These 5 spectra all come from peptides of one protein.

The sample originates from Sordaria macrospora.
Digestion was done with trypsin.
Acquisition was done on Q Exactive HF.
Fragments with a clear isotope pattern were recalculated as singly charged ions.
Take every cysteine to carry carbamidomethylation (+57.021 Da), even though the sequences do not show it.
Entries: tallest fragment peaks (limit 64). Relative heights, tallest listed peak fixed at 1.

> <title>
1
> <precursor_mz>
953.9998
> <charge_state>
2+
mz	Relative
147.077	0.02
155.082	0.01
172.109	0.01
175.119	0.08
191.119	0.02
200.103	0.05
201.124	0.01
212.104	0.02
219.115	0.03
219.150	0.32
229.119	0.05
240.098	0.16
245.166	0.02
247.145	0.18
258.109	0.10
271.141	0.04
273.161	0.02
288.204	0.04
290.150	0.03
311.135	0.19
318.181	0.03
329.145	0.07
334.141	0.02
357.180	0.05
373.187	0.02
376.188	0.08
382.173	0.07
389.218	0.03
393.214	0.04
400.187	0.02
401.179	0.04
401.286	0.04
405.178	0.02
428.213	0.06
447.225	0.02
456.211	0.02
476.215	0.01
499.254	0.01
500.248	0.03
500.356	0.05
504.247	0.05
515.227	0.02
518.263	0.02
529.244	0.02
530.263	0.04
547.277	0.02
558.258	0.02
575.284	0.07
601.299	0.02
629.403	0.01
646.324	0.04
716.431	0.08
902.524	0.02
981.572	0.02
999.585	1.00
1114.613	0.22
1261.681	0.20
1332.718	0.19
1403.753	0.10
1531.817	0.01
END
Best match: FVEQAAFDPSVSEVLLR, high, 99%
Ions assigned: 175.119 = y1+, 288.204 = y2+, 401.286 = y3+, 500.356 = y4+, 629.403 = y5+, 716.431 = y6+, 902.524 = y8+, 999.585 = y9+, 1114.613 = y10+, 1261.681 = y11+, 1332.718 = y12+, 1403.753 = y13+, 1531.817 = y14+, 247.145 = b2+, 376.188 = b3+, 504.247 = b4+, 575.284 = b5+, 646.324 = b6+, 981.572 = y9-H2O+, 558.258 = b5-NH3+, 219.150 = a2+, 172.109 = int QA-CO, 191.119 = int AF-CO, 200.103 = int QA, 201.124 = int VE-CO, 219.115 = int AF, 229.119 = int VE, 240.098 = int EQ-H2O, 258.109 = int EQ, 271.141 = int QAA, 290.150 = int AAF, 311.135 = int EQA-H2O, 329.145 = int EQA, 334.141 = int AFD, 357.180 = int VEQ, 405.178 = int AAFD, 428.213 = int VEQA

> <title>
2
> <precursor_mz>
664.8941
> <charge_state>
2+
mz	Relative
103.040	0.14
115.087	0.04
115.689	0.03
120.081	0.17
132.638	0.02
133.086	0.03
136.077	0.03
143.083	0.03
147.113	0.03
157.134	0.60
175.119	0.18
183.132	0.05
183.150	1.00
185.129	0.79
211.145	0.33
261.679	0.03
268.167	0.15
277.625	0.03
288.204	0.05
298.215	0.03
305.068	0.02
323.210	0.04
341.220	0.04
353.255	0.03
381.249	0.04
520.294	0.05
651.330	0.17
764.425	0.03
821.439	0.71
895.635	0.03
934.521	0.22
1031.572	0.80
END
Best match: ALLPIGLMTMLR, high, 99%
Ions assigned: 175.119 = y1+, 288.204 = y2+, 520.294 = y4+, 651.330 = y5+, 764.425 = y6+, 821.439 = y7+, 934.521 = y8+, 1031.572 = y9+, 185.129 = b2+, 298.215 = b3+, 157.134 = a2+, 183.150 = int LP-CO, 211.145 = int LP, 268.167 = int PIG, 381.249 = int LPIG

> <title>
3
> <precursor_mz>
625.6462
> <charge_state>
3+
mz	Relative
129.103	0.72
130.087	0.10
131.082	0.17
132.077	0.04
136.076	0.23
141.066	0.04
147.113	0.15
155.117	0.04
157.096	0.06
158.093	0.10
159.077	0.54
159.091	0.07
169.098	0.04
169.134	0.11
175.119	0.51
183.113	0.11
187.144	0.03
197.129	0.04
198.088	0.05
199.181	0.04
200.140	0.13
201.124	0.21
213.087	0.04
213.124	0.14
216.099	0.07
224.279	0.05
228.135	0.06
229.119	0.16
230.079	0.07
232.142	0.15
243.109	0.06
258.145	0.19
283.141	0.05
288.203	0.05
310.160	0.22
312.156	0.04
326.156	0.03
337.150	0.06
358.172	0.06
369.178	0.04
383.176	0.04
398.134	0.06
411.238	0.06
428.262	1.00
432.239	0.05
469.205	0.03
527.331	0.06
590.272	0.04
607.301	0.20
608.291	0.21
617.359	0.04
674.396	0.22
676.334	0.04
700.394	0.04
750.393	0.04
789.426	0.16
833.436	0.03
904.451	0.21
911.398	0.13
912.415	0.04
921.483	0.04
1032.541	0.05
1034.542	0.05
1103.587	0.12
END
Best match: TGVEGGDGVAKDDFVPVGR, high, 99%
Ions assigned: 175.119 = y1+, 232.142 = y2+, 428.262 = y4+, 527.331 = y5+, 674.396 = y6+, 789.426 = y7+, 904.451 = y8+, 1032.541 = y9+, 1103.587 = y10+, 159.077 = b2+, 258.145 = b3+, 158.093 = y1-NH3+, 411.238 = y4-NH3+, 141.066 = b2-H2O+, 369.178 = b4-H2O+, 131.082 = a2+, 129.103 = int GV-CO, 157.096 = int GV, 169.134 = int VP-CO, 197.129 = int VP, 200.140 = int AK, 201.124 = int VE-CO, 228.135 = int GVA, 229.119 = int VE, 230.079 = int GGD

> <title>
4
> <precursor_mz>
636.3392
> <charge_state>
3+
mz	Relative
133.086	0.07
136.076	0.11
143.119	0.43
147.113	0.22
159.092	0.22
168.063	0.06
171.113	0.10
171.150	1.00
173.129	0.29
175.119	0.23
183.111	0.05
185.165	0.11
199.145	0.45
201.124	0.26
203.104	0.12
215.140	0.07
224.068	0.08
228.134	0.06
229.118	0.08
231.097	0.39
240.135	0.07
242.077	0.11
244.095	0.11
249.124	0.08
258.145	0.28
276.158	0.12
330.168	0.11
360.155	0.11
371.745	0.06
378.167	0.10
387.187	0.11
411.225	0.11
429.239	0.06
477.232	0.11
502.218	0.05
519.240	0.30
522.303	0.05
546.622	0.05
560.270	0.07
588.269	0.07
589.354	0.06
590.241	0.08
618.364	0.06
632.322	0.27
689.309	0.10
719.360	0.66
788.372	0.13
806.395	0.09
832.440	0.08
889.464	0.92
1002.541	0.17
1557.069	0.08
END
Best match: VVTEFTEVLGLSLNEEK, high, 99%
Ions assigned: 147.113 = y1+, 276.158 = y2+, 203.104 = y3++, 519.240 = y4+, 632.322 = y5+, 719.360 = y6+, 832.440 = y7+, 889.464 = y8+, 1002.541 = y9+, 199.145 = b2+, 429.239 = b4+, 806.395 = b7+, 258.145 = y2-H2O+, 387.187 = y3-H2O+, 502.218 = y4-NH3+, 411.225 = b4-H2O+, 788.372 = b7-H2O+, 171.150 = a2+, 143.119 = int LG-CO, 171.113 = int LG, 173.129 = int VT-CO, 201.124 = int VT, 228.134 = int LN, 229.118 = int EV, 231.097 = int TE, 244.095 = int NE, 249.124 = int FT, 330.168 = int VTE, 360.155 = int TEF-H2O, 378.167 = int TEF, 477.232 = int VTEF

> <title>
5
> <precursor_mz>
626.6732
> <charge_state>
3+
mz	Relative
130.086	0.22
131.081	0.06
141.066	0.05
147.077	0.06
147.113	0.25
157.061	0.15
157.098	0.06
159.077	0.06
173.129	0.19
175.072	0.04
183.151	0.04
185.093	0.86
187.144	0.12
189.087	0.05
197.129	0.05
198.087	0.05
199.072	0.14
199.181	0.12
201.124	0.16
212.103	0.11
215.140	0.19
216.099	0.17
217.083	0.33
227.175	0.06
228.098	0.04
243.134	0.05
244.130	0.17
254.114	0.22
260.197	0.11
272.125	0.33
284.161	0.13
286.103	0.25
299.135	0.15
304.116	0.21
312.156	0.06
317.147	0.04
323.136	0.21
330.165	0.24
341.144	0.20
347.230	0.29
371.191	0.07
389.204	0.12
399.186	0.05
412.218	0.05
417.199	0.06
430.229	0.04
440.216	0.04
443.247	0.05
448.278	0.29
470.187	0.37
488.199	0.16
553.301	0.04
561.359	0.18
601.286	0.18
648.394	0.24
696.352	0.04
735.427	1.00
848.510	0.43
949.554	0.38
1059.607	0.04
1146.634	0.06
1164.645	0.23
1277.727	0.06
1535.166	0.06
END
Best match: [Acetyl]-AASSEILSQTLSSITSIK, high, 99%
Ions assigned: 147.113 = y1+, 260.197 = y2+, 347.230 = y3+, 448.278 = y4+, 561.359 = y5+, 648.394 = y6+, 735.427 = y7+, 848.510 = y8+, 949.554 = y9+, 1164.645 = y11+, 1277.727 = y12+, 185.093 = b2+, 272.125 = b3+, 488.199 = b5+, 601.286 = b6+, 130.086 = y1-NH3+, 1059.607 = y10-H2O+, 1146.634 = y11-H2O+, 254.114 = b3-H2O+, 341.144 = b4-H2O+, 470.187 = b5-H2O+, 696.352 = b7-H2O+, 157.098 = a2+, 244.130 = a3+, 131.081 = int AS-CO, 141.066 = int AS-H2O, 147.077 = int SS-CO, 157.061 = int SS-H2O, 159.077 = int AS, 173.129 = int LS-CO, 175.072 = int SS, 187.144 = int TL-CO, 189.087 = int TS, 197.129 = int TL-H2O, 198.087 = int SQ-H2O, 199.072 = int SE-H2O, 199.181 = int IL-CO, 201.124 = int LS, 215.140 = int TL, 216.099 = int SQ, 217.083 = int SE, 227.175 = int IL, 243.134 = int EI, 286.103 = int SSE-H2O, 299.135 = int SQT-H2O, 304.116 = int SSE, 312.156 = int SEI-H2O, 317.147 = int SQT, 330.165 = int SEI, 389.204 = int TLSS, 417.199 = int SSEI, 430.229 = int LSQT

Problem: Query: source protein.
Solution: Reverse transcriptase domain-containing protein (SMACR_06591, A0A8S8ZYK5).

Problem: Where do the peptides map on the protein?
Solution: AASSEILSQTLSSITSIK (2-19), FVEQAAFDPSVSEVLLR (80-96), TGVEGGDGVAKDDFVPVGR (130-148), VVTEFTEVLGLSLNEEK (541-557), ALLPIGLMTMLR (869-880).

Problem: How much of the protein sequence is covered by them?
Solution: They account for 83 of the protein's 888 residues (9%).